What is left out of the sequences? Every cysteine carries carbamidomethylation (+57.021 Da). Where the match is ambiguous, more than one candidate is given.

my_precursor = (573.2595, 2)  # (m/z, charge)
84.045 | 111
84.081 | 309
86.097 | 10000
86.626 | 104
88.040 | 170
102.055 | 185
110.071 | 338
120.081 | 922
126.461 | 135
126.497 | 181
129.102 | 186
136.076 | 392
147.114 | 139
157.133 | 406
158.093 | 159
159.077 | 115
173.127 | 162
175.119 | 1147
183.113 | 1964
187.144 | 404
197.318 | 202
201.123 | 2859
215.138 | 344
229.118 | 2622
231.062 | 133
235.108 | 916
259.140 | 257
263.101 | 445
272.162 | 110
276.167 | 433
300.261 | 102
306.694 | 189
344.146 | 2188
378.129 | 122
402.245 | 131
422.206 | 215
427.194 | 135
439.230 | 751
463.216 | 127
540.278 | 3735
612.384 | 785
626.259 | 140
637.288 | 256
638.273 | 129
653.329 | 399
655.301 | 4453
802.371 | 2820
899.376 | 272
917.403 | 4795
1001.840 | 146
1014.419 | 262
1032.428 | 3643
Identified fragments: y1 at 175.119, y2 at 276.167, y3 at 439.230, y4 at 540.278, y5 at 655.301, y6 at 802.371, y7 at 917.403, y8 at 1032.428, b2 at 229.118, b3 at 344.146, y1-NH3 at 158.093, y2-NH3 at 259.140, y3-NH3 at 422.206, y5-H2O at 637.288, y5-NH3 at 638.273, y8-H2O at 1014.419, a2 at 201.123, int. DD at 231.062, int. DF-CO at 235.108, int. DF at 263.101, int. DDF at 378.129, L/I immonium at 86.097, D immonium at 88.040, F immonium at 120.081, Y immonium at 136.076
ID: LDDFDTYTR, probability 99%
Mods: none; Molecular formula: C50H72N12O19; Monoisotopic mass: 1144.5037 Da; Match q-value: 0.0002; Protein's organism: Sordaria macrospora; Neutral mass: 1144.504 Da; Specificity: one end was not made by the enzyme

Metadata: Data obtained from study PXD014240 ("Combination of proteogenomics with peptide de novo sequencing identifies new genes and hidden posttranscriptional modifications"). The sample comes from Sordaria macrospora. Proteogenomics study refining the genome annotation of the model fungus Sordaria macrospora by combining database searches, six-frame translation and de novo peptide sequencing. Wild-type mycelium was grown in different media (BMM, CM, SWG) and for different times (2 to 7 days) to cover developmental and physiological states, including detection of A-to-I RNA editing events. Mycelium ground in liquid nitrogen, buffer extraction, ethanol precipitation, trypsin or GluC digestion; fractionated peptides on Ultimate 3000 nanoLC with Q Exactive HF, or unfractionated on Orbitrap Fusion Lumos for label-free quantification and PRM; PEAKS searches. Sample conditions: strain: R19027 (wild type); genotype: wild type; genome: PRJNA391581; material: mycelium; time: 7 days; medium: BMM liquid medium; method: trypsin digestion, pH 8. Digestion enzyme: trypsin.